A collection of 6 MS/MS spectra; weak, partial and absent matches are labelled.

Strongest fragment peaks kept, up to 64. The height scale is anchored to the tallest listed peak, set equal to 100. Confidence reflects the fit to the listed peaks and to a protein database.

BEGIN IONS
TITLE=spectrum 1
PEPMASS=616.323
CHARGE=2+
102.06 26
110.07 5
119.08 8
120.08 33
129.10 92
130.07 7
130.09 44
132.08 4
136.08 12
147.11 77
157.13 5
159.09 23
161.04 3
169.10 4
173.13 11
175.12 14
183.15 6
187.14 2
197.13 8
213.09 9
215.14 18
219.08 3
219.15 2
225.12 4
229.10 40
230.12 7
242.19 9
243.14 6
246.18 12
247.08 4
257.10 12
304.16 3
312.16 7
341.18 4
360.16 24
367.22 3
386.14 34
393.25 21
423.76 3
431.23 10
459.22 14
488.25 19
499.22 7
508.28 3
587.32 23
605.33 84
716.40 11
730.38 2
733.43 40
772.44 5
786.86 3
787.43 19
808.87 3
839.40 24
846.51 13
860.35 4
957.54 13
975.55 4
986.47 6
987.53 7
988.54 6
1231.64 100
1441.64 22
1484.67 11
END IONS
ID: C[+39.9949]IEIKPDFVK
Match confidence: 75%
Alternatives: other (confidence 25%)
Ion assignments: imm E 102.06 | imm F 120.08 | y1-H2O 129.10 | y1-NH3 130.09 | y1 147.11 | PD internal 213.09 | IE-CO internal 215.14 | IE-H2O internal 225.12 | a2 229.10 | IK internal 242.19 | IE internal 243.14 | y2 246.18 | b2 257.10 | KPD internal 341.18 | PDF internal 360.16 | y6 2+ 367.22 | b3 386.14 | y3 393.25 | y7 2+ 423.76 | PDFV internal 459.22 | KPDF internal 488.25 | b4 499.22 | y4 508.28 | y5-H2O 587.32 | y5 605.33 | y6-NH3 716.40 | y6 733.43 | b7 839.40 | y7 846.51 | y8-H2O 957.54 | y8 975.55 | b8 986.47 | parent 1231.64

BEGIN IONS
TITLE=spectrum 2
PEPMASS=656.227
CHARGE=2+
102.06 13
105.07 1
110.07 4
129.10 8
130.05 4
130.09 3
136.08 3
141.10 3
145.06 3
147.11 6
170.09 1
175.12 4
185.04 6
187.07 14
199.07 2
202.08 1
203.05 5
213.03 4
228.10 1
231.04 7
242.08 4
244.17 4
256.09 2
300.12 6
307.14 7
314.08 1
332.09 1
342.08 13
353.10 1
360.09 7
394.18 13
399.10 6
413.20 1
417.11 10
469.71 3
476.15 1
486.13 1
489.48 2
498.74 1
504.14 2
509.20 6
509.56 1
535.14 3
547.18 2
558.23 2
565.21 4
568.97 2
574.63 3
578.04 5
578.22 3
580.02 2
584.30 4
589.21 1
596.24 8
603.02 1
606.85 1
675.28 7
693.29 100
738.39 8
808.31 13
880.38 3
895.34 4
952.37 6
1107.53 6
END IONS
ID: C[+39.9949]SEGSDPSDSC[+57.0215]K
Match confidence: 75%
Alternatives: other (confidence 25%)
Ion assignments: imm E 102.06 | y1-H2O 129.10 | y1-NH3 130.09 | GS internal 145.06 | y1 147.11 | EG internal 187.07 | a2 203.05 | b2-H2O 213.03 | b2 231.04 | SDP internal 300.12 | y2 307.14 | a3 332.09 | b3-H2O 342.08 | b3 360.09 | y3 394.18 | b4-H2O 399.10 | b4 417.11 | a5 476.15 | b5-H2O 486.13 | b5 504.14 | y4 509.20 | PSDSC[+57.0215] internal 547.18 | y5 596.24 | y6-H2O 675.28 | y6 693.29 | y7 808.31 | y8 895.34 | y9 952.37

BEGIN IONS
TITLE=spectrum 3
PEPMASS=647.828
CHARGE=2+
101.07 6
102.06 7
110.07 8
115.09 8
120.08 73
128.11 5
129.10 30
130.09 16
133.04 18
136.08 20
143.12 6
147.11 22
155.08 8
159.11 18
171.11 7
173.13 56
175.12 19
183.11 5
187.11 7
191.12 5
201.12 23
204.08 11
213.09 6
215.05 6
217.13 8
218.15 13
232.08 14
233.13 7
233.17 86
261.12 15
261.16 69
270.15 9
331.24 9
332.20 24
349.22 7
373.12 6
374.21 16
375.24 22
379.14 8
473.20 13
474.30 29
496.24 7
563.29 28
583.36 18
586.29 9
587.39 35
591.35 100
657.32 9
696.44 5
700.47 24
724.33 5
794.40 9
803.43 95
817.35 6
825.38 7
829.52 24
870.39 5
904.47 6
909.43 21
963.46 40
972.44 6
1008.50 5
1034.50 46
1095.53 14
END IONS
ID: SDNM[+15.9949]ELIVSLR as its M+2 isotope
Match confidence: 55%
Alternatives: SDN[+0.9840]M[+15.9949]ELIVSLR as its M+1 isotope (confidence 25%); other (confidence 20%)
Ion assignments under the best match: imm E 102.06 | y1 175.12 | y3 375.24 | y4 474.30 | y5 587.39 | y6 700.47 | y7 829.52

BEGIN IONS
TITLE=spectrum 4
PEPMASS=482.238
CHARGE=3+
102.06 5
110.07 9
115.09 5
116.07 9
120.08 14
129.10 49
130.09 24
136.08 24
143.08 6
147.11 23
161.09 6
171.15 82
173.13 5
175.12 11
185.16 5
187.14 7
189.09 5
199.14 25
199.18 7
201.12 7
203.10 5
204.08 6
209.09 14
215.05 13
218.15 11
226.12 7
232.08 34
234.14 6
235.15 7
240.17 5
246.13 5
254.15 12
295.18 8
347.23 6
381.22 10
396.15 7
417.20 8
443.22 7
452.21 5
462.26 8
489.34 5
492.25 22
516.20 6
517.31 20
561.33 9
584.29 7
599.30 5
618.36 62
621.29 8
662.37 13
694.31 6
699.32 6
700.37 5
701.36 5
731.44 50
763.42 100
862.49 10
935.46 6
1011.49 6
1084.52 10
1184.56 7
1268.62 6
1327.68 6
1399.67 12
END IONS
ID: no reliable match

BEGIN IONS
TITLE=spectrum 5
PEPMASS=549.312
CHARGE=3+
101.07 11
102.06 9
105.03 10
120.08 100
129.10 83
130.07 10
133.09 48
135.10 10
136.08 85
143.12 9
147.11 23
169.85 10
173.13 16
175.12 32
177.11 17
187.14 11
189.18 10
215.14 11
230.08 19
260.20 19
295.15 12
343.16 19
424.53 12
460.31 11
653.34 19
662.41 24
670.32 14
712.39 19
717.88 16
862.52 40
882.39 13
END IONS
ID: NDLQQALSLTTSLLK as its M+1 isotope
Match confidence: 99%
Mods: none
Theoretical neutral mass: 1643.9094 Da
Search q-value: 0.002
Source protein: Cell division cycle protein 16, putative (Tb06.4M18.410, Q584U1)
Ion assignments: imm Q 101.07 | y1-H2O 129.10 | y1 147.11 | y3 2+ 187.14 | b2 230.08 | y2 260.20 | b3 343.16 | y4 460.31 | y6 662.41 | b6 670.32 | y8 862.52

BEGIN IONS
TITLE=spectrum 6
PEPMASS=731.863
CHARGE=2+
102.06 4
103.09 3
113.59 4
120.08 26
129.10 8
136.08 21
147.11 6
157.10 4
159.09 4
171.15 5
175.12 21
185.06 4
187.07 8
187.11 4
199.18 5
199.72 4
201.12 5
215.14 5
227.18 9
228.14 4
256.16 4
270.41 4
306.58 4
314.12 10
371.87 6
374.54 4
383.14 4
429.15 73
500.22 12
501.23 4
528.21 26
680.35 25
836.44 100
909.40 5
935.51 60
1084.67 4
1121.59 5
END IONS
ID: C[+39.9949]VADVVGVMQFVR
Match confidence: 70%
Alternatives: other (confidence 30%)
Ion assignments: imm F 120.08 | VG-CO internal 129.10 | VG internal 157.10 | y1 175.12 | AD internal 187.07 | VVG internal 256.16 | b3 314.12 | b4 429.15 | a5 500.22 | b5 528.21 | y5 680.35 | y7 836.44 | y8 935.51

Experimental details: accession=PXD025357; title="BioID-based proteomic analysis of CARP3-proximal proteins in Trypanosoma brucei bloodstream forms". Taxonomy: Trypanosoma brucei. Digestion of the proteins employed trypsin. Spectra were acquired on Q Exactive. These are deconvoluted peaks, so an ion of higher charge, the precursor included, can appear at its 1+ m/z.